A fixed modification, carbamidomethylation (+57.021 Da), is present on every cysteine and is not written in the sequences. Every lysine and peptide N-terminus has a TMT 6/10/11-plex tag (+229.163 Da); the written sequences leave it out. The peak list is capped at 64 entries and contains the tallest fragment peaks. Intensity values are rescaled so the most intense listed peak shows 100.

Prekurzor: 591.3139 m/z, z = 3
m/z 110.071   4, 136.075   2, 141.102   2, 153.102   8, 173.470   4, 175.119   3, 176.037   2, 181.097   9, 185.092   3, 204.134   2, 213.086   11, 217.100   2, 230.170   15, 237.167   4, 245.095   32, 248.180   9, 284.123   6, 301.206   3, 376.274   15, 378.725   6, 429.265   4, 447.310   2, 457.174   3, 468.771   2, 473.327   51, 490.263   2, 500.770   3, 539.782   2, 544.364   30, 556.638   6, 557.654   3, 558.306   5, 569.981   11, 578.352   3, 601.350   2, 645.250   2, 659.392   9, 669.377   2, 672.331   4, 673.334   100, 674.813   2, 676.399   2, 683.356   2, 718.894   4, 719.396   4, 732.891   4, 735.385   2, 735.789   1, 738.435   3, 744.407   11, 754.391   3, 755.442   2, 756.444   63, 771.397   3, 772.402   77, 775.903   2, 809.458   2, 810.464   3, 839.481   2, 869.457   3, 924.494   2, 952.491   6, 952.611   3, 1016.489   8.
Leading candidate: AQEDVPM[Oxidation]PDAPK [firm, 99%]
Elemental formula: C71[13C]8H128N16[15N]2O25S; Theoretical neutral mass: 1770.9228 Da; Error: -1.6 ppm; Cleavages seen: 11 of 11; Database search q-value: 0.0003; From protein: Putative heat shock protein (CTHT_0055270, G0SBY8); Residues: 214-225; Residues the ladder does not order: none
Peak labels: 376.274: y1; 473.327: y2; 237.167: y2++; 544.364: y3; 659.392: y4; 756.444: y5; 378.725: y5++; 500.770: y7++; 672.331: y10++; 301.206: b1; 429.265: b2; 558.306: b3; 673.334: b4; 772.402: b5; 869.457: b6; 1016.489: b7; 738.435: y5-H2O; 839.481: y6-CH4SO; 468.771: y7-CH4SO++; 754.391: b5-H2O; 952.491: b7-CH4SO; 744.407: a5; 569.981: precursor-CH4SO+++; 185.092: int. PD-CO; 213.086: int. PD; 217.100: int. PM[Oxidation]-CO; 245.095: int. PM[Oxidation]; 284.123: int. PDA; 457.174: int. PM[Oxidation]PD; 230.170: tag ion

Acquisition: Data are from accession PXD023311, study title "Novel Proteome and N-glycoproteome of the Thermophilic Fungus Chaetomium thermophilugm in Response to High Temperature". The sample was taken from Thermochaetoides thermophila. Sample conditions: strain: CGMCC 3.17990; material: mycelium; medium: CCM medium; time: 3 days growth; temperature: 30, 50 and 55 °C mixed in one TMT set; fraction: 6. Digestion of the proteins employed trypsin. The spectra come from Q Exactive Plus, and fragmentation was by HCD.